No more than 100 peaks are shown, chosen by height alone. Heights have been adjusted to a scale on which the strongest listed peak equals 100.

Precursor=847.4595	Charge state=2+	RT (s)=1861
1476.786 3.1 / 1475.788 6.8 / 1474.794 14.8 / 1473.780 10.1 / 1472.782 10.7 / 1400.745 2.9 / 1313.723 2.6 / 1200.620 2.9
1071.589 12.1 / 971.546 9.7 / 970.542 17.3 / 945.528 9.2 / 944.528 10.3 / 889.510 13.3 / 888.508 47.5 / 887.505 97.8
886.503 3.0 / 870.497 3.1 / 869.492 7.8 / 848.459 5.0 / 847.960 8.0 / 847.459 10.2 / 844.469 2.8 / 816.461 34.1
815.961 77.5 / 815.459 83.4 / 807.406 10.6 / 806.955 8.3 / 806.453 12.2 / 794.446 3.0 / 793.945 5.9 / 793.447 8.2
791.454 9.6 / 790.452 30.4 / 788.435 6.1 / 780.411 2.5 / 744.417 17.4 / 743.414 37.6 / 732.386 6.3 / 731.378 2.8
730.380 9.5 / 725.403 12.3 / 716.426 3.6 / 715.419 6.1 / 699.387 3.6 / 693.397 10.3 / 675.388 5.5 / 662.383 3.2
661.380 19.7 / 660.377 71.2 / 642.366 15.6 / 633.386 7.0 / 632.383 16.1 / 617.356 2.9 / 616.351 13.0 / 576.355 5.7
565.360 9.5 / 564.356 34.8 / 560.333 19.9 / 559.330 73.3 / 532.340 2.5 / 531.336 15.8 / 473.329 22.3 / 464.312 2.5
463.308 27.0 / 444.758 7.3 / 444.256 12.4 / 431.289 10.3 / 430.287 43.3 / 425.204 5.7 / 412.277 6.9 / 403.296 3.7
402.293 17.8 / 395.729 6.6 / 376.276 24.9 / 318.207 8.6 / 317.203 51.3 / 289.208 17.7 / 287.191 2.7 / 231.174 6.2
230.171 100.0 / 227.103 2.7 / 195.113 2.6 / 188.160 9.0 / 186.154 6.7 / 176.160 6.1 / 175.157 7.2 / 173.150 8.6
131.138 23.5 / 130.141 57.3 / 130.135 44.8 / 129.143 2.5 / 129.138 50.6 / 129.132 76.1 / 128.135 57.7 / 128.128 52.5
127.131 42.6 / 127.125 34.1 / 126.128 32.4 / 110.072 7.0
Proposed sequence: [TMT6plex]-SLETM[Oxidation]PPETSK[TMT6plex] (99%)
Elemental formula: C67[13C]8H126N14[15N]2O25S | Theoretical neutral mass: 1692.9010 Da | Bond coverage: 10 of 10 | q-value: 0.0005 | From protein: Protein SON (Son, Q9QX47) | Protein positions: 274-284 | Order taken from the database: none
Fragment assignments: reporter ion (126.128), reporter ion (127.125), reporter ion (127.131), reporter ion (128.128), reporter ion (128.135), reporter ion (129.132), reporter ion (129.138), reporter ion (129.143), reporter ion (130.135), reporter ion (130.141), reporter ion (131.138), internal PP (195.113), internal PE (227.103), cleaved tag (230.171), cleaved tag iso1 (231.174), a1 (289.208), b1 (317.203), b1 iso1 (318.207), y1 (376.276), y5^2 (395.729), a2 (402.293), a2 iso1 (403.296), b2-18 (412.277), internal PPET (425.204), b2 (430.287), b2 iso1 (431.289), y6^2 (444.256), y6^2 iso1 (444.758), y2 (463.308), y2 iso1 (464.312), a3 (531.336), a3 iso1 (532.340), b3 (559.330), b3 iso1 (560.333), y3 (564.356), y3 iso1 (565.360), a4 (632.383), a4 iso1 (633.386), b4-18 (642.366), b4 (660.377), b4 iso1 (661.380), b4 iso2 (662.383), y4-18 (675.388), y4 (693.397), b5-64 (743.414), b5-64 iso1 (744.417), y5 (790.452), y5 iso1 (791.454), b5 (807.406), prec-64^2 (815.459), prec-64^2 iso1 (815.961), prec-64^2 iso2 (816.461), prec^2 (847.459), prec^2 iso1 (847.960), prec^2 iso2 (848.459), y6-18 (869.492), y6-18 iso1 (870.497), y6 (887.505), y6 iso1 (888.508), y6 iso2 (889.510), y7-64 (970.542), y7-64 iso1 (971.546), y8-64 (1071.589), y10-64 (1313.723)

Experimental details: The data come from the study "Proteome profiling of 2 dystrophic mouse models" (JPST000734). Taxon: Mus musculus. Sample conditions: strain: C57BL/6 background; material: tibialis anterior muscle; health: mixed: healthy and Duchenne muscular dystrophy models; multiplexed genotypes: wild type, mdx, mdx52 (3 mice each); fraction: IEF fraction 49. The digesting enzyme was trypsin. MS instrument: Q Exactive | fragmentation: HCD.